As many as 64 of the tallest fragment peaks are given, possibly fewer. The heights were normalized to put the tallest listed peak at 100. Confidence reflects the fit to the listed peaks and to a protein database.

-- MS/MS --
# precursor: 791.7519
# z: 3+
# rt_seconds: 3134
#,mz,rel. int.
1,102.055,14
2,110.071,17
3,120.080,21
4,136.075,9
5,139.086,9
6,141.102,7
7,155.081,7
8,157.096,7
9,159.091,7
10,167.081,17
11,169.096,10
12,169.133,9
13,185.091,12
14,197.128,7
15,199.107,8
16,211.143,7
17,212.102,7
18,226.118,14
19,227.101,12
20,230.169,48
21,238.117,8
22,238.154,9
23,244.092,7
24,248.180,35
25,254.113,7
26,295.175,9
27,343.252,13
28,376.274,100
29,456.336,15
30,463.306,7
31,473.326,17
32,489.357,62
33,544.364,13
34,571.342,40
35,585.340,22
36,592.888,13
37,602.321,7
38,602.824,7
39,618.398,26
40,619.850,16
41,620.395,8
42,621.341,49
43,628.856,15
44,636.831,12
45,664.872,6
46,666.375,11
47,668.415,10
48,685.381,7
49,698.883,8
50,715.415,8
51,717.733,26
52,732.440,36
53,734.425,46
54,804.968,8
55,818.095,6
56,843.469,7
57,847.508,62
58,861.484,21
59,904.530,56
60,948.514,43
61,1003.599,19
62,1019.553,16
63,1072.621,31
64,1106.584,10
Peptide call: [TMT6plex]-LYDILGVS[Phospho]PSASENELK[TMT6plex] - 0.85 / [TMT6plex]-LYDLLGVS[Phospho]PSASENELK[TMT6plex] - 0.15
The sequence fits with Ile and with Leu.
Bonds covered: 15 of 16
Residues whose order the peaks leave open: Y2-D3
Fragment matches (best match): y1 +K[TMT6plex] = 376.274, y2 +L = 489.357, y3 +E = 618.398, y4 +N = 732.440, y5 +E = 861.484, y6 +S = 948.514, y7 +A = 1019.553, y8 +S = 1106.584, y9^2 +P = 602.321, b1 +[TMT6plex]-L = 343.252, b3 +YD = 621.341, b4 +I = 734.425, b5 +L = 847.508, b6 +G = 904.530, b7 +V = 1003.599, y4-17 = 715.415, y5-18 = 843.469, y10-98^2 = 636.831, b8-98 = 1072.621, int(GV) = 157.096, int(PS-18) = 167.081, int(PS) = 185.091, int(EN) = 244.092, imm(E) = 102.055, imm(Y) = 136.075, tag ion = 230.169, y9^2+i = 602.824

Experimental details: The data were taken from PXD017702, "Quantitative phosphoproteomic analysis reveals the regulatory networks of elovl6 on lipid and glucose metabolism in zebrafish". Organism: Danio rerio. Experimental condition: material: liver; extract: IMAC phosphopeptide enrichment; tmt mix: wild type and elovl6 knockout livers. Enzyme: trypsin. Precursors were fragmented using HCD; instrument: Q Exactive Plus.